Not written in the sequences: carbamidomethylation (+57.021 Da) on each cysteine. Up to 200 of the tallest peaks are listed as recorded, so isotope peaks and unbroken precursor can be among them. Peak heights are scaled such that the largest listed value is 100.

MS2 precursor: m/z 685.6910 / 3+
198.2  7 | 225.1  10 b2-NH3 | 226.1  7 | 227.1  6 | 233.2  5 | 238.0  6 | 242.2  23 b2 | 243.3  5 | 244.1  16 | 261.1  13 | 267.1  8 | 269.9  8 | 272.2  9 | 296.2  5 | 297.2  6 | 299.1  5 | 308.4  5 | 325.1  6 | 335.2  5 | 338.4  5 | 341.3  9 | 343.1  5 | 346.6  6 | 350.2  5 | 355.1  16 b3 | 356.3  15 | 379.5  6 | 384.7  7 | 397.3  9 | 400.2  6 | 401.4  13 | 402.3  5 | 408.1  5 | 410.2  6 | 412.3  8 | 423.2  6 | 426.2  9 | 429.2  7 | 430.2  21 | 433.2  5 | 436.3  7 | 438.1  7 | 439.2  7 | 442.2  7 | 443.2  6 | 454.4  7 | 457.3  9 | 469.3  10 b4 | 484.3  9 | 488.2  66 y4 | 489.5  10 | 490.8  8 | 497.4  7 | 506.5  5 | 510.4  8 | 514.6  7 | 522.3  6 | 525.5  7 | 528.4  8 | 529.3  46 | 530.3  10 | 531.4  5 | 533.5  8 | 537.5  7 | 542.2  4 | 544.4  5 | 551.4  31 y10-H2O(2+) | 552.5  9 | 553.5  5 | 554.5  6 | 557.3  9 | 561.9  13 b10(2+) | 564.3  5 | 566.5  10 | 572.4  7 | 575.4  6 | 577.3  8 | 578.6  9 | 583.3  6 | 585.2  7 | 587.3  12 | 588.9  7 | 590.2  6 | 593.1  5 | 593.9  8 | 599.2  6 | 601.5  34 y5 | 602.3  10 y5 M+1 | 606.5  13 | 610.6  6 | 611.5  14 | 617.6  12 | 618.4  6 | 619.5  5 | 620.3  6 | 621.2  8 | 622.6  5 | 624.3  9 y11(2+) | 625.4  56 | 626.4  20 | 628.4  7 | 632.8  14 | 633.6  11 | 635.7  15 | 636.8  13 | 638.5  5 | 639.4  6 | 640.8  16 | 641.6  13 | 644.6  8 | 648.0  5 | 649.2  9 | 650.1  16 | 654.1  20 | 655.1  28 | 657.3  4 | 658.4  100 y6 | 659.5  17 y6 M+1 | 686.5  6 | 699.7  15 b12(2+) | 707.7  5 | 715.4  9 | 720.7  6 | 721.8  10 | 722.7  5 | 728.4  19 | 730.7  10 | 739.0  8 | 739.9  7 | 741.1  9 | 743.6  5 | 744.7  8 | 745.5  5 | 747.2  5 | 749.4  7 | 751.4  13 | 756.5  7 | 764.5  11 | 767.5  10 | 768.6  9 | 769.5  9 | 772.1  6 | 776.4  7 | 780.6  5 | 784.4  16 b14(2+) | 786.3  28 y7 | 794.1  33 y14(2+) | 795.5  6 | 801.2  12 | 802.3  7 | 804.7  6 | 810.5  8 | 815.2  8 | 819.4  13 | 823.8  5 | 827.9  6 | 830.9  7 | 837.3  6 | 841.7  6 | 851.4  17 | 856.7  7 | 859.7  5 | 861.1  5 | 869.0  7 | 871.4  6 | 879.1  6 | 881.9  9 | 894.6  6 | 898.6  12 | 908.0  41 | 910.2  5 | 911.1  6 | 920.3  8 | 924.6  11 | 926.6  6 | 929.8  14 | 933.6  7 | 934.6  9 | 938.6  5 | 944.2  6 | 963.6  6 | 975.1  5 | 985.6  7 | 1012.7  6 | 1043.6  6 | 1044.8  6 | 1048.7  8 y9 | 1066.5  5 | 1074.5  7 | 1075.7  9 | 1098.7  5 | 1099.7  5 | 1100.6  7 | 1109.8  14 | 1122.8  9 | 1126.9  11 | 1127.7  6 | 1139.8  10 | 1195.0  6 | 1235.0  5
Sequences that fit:
  IQINPQNKADFQGISPER (0.99)
PTMs: none
Calculated mass: 2054.0545 Da
Explained intensity: 22%
Source protein: Defender against cell death 1 (DAD1, A0AC11DQ54)
Organism: Ovis aries
Residues whose order the peaks leave open: I1-Q2, P5-N7, K8-A9, S15-R18

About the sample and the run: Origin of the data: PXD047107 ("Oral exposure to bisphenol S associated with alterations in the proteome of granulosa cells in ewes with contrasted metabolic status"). Organism of origin: Ovis aries. The sample: strain: Ile-de-France; material: granulosa cells from preovulatory follicles; fraction: gel band 4. The peptides come from proteins digested with trypsin. The mass spectrometer was LTQ Orbitrap Velos. Fragments were measured at unit resolution, so match them within 0.5 m/z.